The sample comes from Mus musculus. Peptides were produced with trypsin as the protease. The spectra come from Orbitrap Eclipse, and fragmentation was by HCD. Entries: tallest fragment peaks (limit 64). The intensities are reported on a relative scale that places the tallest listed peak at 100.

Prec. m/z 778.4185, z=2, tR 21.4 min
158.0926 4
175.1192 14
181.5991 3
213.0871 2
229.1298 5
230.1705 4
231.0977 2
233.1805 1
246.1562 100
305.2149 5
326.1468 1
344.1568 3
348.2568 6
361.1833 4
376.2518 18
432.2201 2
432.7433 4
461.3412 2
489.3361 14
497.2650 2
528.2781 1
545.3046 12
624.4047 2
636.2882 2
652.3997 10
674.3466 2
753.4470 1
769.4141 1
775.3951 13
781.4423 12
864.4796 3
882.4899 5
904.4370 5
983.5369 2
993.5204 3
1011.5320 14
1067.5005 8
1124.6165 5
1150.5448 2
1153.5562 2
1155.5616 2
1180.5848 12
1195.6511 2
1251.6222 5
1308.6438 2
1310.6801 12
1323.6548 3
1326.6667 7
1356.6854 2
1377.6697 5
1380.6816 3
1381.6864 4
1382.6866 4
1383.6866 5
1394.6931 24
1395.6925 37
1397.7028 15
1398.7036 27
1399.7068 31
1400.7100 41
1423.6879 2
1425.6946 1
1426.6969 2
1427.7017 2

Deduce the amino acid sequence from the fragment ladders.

The 2+ precursor ion, m/z 778.4185, has neutral mass 1554.822 Da.

For the y series, read from the C-terminus and start from water plus a proton (19.018):
y1 175.1192: +156.1014 = R
y2 246.1562: +71.0370 = A
y3 361.1833: +115.0271 = D
y4 432.2201: +71.0368 = A
y5 545.3046: +113.0845 = L/I
y6 674.3466: +129.0420 = E
y7 775.3951: +101.0485 = T
y8 904.4370: +129.0419 = E
y9 1067.5005: +163.0635 = Y
y10 1180.5848: +113.0843 = L/I
Step from the last y ion to MH+: 375.24 = A with the terminal +304.21

b-ion series, N-terminus onward, starting at 1.007 (a proton):
b1 376.2518: +375.2445 = A with the terminal +304.21
b2 489.3361: +113.0843 = L/I
b3 652.3997: +163.0636 = Y
b4 781.4423: +129.0426 = E
b5 882.4899: +101.0476 = T
b6 1011.5320: +129.0421 = E
b7 1124.6165: +113.0845 = L/I
b8 1195.6511: +71.0346 = A
b9 1310.6801: +115.0290 = D
Gap between the last b ion and the whole peptide (MH+, less water): 227.14 = a gap (could be A + R, or L/I + N, or Q + V, in either order)

The peptide matched here is (+304.21)-ALYETELADAR; its mass is calculated as 1554.821 Da. The masses do not tell L from I, so that choice is not read from the ladders.

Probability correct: 0.99
Labelled peaks: 158.0926 = y1-NH3; 175.1192 = y1; 213.0871 = internal ET-H2O; 229.1298 = y2-NH3; 231.0977 = internal ET; 246.1562 = y2; 305.2149 = intact tag; 344.1568 = y3-NH3; 348.2568 = a1; 361.1833 = y3; 376.2518 = b1; 432.2201 = y4; 461.3412 = a2; 489.3361 = b2; 528.2781 = y5-NH3; 545.3046 = y5; 624.4047 = a3; 652.3997 = b3; 674.3466 = y6; 753.4470 = a4; 769.4141 = p-H2O^2; 775.3951 = y7; 781.4423 = b4; 864.4796 = b5-H2O; 882.4899 = b5; 904.4370 = y8; 983.5369 = a6; 993.5204 = b6-H2O; 1011.5320 = b6; 1067.5005 = y9; 1124.6165 = b7; 1180.5848 = y10; 1195.6511 = b8; 1310.6801 = b9